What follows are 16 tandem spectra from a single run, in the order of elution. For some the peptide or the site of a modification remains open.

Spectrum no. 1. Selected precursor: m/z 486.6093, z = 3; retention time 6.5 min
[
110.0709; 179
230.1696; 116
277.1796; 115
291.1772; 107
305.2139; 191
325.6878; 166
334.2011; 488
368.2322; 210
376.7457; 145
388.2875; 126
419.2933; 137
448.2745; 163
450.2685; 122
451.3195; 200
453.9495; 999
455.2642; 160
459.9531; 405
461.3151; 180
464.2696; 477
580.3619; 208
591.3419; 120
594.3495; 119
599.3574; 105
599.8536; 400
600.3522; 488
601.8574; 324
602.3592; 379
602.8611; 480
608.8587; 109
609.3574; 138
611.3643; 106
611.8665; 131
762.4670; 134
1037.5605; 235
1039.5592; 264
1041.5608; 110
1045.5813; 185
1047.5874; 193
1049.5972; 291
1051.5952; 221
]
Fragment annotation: none made
Candidates: no peptide assigned

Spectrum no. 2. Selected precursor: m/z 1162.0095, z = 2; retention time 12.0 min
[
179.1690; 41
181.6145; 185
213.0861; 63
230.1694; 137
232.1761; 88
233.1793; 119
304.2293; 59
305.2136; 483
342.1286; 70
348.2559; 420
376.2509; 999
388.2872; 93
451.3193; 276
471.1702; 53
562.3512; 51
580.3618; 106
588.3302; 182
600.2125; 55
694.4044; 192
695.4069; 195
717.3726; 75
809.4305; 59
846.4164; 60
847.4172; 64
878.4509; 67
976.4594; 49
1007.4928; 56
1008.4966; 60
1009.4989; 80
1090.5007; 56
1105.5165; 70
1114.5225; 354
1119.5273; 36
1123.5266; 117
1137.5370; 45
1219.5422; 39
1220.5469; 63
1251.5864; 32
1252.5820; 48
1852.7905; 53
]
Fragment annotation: none made
Candidates: no reliable match

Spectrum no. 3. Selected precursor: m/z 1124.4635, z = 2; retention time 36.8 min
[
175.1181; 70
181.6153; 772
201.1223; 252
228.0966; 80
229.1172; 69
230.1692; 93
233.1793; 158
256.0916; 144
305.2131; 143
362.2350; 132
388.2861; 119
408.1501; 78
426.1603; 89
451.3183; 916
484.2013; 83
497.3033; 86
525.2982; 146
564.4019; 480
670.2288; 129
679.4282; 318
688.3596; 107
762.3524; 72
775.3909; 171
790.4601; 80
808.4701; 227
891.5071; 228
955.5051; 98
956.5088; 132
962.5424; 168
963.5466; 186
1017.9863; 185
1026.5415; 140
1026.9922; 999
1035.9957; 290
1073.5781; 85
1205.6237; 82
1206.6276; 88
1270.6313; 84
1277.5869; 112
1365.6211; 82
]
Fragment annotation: none made
Candidates: no peptide assigned

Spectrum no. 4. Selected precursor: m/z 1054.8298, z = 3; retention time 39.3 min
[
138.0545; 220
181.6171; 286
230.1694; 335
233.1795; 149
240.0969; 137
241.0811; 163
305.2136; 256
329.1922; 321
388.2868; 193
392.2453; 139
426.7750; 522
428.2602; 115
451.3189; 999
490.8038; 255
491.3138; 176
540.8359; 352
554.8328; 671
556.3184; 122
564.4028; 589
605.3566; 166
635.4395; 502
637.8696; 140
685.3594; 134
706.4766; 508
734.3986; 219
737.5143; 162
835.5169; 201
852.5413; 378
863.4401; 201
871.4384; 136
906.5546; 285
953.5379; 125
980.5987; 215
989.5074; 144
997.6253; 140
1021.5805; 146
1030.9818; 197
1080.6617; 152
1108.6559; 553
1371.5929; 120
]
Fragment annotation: none made
Candidates: no confident match

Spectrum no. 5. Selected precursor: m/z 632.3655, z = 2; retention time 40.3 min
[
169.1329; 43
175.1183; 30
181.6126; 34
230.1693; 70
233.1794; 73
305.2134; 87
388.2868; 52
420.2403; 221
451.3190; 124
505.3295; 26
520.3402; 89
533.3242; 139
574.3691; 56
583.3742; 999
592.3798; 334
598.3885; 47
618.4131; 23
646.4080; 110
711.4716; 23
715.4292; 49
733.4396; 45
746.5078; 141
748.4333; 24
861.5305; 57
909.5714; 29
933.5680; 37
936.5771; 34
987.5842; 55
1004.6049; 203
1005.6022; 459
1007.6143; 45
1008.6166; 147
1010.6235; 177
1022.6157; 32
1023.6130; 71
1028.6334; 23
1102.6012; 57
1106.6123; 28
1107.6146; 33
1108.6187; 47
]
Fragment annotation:
y(1) 175.1183
b(1) 420.2403
b(2) 533.3242
b(3) 646.4080
a(2) 505.3295
a(3) 618.4131
tag ion 305.2134
Candidates: {"(tmtpro)-DIIEGGSLR": 0.30}

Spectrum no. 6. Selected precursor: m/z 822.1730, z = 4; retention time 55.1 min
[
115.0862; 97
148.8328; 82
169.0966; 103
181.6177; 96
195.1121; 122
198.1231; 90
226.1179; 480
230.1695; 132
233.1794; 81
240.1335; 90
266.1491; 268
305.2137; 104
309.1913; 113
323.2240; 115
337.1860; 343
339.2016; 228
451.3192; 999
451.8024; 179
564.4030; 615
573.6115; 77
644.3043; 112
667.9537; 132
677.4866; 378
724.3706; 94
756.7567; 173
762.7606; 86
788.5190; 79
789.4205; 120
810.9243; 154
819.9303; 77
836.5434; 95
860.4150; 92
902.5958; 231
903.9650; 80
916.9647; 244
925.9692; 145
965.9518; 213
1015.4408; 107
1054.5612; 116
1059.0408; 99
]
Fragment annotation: none made
Candidates: no confident match

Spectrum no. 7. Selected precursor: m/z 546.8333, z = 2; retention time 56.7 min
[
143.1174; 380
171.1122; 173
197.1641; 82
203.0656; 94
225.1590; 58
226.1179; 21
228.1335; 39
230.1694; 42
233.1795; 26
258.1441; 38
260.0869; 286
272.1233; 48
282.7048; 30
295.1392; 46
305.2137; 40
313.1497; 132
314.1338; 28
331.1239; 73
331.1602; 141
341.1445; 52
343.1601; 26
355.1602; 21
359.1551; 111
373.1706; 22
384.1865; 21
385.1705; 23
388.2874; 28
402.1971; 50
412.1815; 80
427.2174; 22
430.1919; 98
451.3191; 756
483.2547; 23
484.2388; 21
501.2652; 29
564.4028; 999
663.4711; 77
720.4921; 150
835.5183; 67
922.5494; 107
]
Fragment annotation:
y(1) 451.3191
y(2) 564.4028
tag ion 305.2137
Candidates: {"(ac)-ATSNLLK(tmtpro)": 0.25}

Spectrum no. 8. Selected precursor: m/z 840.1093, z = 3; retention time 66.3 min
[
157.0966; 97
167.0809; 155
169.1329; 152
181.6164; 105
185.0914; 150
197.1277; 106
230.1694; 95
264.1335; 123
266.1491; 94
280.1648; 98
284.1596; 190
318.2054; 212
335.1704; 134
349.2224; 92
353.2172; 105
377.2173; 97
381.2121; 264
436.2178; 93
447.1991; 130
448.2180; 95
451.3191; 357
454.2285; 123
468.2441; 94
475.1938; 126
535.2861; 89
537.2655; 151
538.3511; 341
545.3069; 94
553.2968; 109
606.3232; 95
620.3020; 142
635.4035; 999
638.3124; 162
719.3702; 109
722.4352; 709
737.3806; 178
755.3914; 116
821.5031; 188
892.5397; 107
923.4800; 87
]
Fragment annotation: none made
Candidates: no peptide assigned

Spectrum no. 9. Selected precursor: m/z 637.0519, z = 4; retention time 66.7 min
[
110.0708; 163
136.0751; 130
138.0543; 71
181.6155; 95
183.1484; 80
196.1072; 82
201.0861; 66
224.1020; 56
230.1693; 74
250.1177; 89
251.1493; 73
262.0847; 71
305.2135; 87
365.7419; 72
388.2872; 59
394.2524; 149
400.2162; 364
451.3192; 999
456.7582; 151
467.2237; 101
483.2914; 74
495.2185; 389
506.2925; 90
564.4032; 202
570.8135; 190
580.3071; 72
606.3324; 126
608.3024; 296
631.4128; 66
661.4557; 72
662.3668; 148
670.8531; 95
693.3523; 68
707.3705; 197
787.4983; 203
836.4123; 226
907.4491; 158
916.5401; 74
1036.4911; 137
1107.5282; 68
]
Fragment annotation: none made
Candidates: no peptide assigned

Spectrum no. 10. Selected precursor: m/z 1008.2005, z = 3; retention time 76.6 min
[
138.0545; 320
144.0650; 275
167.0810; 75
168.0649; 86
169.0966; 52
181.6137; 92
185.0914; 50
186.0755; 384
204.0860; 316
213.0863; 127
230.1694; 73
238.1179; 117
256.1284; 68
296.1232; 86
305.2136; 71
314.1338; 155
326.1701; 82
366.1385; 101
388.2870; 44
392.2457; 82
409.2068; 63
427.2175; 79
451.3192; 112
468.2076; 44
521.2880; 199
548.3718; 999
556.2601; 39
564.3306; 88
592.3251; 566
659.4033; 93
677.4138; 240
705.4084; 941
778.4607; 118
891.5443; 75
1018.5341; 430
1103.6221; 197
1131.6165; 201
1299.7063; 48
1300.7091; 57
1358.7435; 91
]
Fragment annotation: none made
Candidates: unknown

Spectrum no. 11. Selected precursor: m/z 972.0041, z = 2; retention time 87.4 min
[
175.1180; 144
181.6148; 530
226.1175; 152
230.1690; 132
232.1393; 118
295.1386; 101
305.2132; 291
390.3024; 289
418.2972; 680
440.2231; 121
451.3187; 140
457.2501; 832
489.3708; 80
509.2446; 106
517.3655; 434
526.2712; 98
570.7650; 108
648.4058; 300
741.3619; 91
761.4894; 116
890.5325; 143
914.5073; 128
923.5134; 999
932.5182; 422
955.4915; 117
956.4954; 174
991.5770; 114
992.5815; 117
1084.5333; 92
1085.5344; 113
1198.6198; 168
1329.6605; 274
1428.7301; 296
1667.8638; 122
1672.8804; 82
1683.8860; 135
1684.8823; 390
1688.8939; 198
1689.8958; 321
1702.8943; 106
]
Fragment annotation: none made
Candidates: no peptide assigned

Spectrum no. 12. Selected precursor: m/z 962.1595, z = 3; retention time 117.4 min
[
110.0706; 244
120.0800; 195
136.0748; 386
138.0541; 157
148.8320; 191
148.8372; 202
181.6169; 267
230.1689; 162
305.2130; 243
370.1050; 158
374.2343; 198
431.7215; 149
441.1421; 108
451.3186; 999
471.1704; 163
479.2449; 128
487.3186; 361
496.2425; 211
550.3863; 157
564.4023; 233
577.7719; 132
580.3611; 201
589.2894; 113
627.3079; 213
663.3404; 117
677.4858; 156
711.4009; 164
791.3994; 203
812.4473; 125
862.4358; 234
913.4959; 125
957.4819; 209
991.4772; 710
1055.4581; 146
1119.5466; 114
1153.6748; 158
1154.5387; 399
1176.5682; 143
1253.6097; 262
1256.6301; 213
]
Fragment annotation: none made
Candidates: unidentified

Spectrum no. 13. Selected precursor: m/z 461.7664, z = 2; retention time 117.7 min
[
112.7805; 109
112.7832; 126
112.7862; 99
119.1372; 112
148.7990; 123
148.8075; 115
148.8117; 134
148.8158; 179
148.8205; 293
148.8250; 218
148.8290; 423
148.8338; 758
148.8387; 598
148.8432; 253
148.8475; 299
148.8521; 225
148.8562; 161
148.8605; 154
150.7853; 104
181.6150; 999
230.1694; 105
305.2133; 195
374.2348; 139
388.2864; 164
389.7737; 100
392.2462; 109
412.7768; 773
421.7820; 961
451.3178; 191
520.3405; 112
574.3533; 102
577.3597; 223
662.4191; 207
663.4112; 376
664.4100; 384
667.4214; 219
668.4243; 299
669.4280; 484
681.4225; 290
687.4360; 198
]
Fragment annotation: none made
Candidates: unknown

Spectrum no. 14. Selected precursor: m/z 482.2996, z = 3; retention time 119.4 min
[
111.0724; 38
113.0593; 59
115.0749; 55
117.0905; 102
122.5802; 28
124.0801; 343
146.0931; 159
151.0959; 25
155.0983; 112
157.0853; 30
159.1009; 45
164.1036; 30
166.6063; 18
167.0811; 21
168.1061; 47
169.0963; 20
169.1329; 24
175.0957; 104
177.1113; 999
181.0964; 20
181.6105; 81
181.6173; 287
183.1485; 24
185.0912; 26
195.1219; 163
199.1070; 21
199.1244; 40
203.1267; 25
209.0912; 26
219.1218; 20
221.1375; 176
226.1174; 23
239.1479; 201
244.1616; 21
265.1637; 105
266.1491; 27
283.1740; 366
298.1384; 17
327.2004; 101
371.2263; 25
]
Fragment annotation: none made
Candidates: not identified

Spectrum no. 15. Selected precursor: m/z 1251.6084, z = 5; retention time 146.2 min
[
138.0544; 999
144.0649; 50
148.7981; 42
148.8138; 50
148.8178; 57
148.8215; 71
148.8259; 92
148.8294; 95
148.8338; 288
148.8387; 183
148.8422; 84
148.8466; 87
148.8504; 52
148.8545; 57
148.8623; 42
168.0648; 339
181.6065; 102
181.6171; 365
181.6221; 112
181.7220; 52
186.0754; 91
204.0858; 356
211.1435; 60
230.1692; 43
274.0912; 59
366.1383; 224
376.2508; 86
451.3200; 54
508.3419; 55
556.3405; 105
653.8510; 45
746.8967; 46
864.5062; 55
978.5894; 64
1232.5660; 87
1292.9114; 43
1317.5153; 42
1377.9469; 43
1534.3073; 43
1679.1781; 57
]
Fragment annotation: none made
Candidates: unknown

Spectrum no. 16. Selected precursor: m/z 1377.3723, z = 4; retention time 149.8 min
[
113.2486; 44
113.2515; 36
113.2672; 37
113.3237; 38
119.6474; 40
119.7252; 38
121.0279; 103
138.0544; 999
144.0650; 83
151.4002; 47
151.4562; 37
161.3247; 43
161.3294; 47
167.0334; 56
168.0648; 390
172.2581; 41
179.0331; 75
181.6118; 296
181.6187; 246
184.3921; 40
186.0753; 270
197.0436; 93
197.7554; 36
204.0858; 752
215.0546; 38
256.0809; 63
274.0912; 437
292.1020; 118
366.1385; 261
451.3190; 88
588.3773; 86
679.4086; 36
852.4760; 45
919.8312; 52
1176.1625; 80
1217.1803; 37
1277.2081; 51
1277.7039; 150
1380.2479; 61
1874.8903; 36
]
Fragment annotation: none made
Candidates: no confident match

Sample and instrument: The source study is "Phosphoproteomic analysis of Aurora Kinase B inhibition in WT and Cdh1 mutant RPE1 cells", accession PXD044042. The sample was prepared from Homo sapiens. The study asks how inhibition of Aurora kinase B with barasertib changes protein phosphorylation in wild-type and Cdh1 mutant RPE1 cells. Conditions were multiplexed with TMT16 labelling, and phosphopeptides were enriched and analysed; both runs hold the pooled labelled mix. Sample details: strain: RPE1; material: cells; tmt mix: wild type and Cdh1 mutant, barasertib and untreated. Enzymatic digestion was performed using trypsin. Fragmentation by HCD; spectra measured on Orbitrap Eclipse.